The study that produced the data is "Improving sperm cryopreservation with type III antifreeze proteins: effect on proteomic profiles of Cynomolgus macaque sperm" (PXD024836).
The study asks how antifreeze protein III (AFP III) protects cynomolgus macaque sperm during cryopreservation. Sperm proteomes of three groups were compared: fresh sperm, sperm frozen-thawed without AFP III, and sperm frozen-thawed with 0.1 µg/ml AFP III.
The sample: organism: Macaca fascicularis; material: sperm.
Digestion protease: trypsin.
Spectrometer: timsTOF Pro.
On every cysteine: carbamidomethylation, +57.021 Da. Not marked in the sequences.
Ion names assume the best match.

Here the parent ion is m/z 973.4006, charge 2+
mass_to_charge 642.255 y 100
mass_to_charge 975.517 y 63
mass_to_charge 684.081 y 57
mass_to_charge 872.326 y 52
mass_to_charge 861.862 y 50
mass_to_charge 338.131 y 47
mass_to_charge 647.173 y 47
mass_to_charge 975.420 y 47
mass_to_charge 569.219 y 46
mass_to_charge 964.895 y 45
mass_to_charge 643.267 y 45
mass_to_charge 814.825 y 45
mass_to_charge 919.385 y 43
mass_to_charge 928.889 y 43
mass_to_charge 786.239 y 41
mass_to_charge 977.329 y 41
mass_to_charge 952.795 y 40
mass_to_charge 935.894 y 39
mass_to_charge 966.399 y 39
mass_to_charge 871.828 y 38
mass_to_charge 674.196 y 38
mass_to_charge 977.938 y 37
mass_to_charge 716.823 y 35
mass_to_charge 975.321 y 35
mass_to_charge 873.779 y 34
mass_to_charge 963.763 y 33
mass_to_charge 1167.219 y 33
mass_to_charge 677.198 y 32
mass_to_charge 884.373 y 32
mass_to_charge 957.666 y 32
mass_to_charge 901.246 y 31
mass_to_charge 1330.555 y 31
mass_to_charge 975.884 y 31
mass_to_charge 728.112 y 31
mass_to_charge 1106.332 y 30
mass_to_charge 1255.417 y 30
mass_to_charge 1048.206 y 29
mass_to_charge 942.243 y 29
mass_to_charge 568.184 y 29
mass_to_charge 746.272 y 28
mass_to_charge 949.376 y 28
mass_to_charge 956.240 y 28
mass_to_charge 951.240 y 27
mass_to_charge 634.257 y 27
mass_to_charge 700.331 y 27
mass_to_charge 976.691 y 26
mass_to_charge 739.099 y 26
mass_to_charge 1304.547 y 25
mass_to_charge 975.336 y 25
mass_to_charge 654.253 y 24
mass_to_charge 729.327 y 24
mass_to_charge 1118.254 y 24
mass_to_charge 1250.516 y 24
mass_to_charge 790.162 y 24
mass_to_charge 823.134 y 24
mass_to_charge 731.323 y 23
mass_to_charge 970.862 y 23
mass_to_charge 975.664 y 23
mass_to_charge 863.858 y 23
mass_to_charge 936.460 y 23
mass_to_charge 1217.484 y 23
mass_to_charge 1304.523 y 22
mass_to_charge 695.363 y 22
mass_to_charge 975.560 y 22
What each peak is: 729.33 = y6; 1304.55 = y11; 716.82 = y12++ +K; 642.26 = b5; 1217.48 = b10; 1330.56 = b11 +I; 871.83 = b14++ +CHD; 964.90 = precursor-NH3++; 872.33 = b14++ isotope
Proposed sequence: SHECKPEGYEICHDGK (90%)
Modifications: only the fixed ones | Chemical formula: C80H120N24O29S2 | Precursor error: -11.7 ppm | Share of listed intensity explained: 17% | Bond coverage: 5 of 15 | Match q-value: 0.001